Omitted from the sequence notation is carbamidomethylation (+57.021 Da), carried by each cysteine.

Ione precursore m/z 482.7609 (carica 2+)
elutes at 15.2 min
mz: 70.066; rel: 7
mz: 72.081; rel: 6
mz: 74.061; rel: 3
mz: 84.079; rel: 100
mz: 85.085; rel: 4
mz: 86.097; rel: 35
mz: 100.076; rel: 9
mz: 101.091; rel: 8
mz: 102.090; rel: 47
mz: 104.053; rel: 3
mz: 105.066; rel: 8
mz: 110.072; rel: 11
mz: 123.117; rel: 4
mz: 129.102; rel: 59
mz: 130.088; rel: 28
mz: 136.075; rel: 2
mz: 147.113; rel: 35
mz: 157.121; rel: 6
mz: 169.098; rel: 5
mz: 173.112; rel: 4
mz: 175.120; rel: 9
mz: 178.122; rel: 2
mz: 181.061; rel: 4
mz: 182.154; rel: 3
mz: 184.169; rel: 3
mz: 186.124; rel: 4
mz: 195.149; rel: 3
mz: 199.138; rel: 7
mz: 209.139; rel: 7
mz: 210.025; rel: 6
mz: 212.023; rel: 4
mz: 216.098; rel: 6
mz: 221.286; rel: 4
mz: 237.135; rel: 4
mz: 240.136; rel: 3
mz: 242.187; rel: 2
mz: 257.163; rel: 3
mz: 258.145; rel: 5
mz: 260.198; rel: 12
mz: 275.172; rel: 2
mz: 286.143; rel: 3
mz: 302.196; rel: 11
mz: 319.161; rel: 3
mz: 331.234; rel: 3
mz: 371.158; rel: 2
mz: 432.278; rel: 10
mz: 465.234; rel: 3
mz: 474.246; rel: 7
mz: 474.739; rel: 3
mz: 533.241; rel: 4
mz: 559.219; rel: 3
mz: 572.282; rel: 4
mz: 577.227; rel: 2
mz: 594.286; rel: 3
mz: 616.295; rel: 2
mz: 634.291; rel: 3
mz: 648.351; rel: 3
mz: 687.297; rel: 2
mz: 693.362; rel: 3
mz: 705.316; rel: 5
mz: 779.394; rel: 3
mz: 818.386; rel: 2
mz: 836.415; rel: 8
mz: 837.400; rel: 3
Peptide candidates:
#1 KGMTDTALK - 99%
PTMs: none
Calculated monoisotopic mass: 963.5059 Da
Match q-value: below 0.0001
Protein's organism: Streptococcus pneumoniae
Measured neutral mass: 963.507 Da
Order not shown by the fragments: T4-D5
Peak identities:
74.061	immonium T
84.079	immonium K-NH3
86.097	immonium L/I
104.053	immonium M
129.102	y1-H2O
130.088	y1-NH3
147.113	y1
169.098	b2-NH3
186.124	b2
242.187	y2-H2O
260.198	y2
331.234	y3
432.278	y4
474.246	precursor-NH3++
533.241	b5
634.291	b6
648.351	y6
705.316	b7
779.394	y7
836.415	y8

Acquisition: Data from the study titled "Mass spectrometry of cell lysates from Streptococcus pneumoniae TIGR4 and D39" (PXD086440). Species in the dataset: Streptococcus pneumoniae TIGR4 and Streptococcus pneumoniae D39. Sample details: strain: TIGR4; genotype: wild type; material: cell lysate; extract: size-exclusion fractions 4-5, >10 kDa, SDS-PAGE band. The proteins were cleaved with trypsin. Data were collected on Q Exactive HF.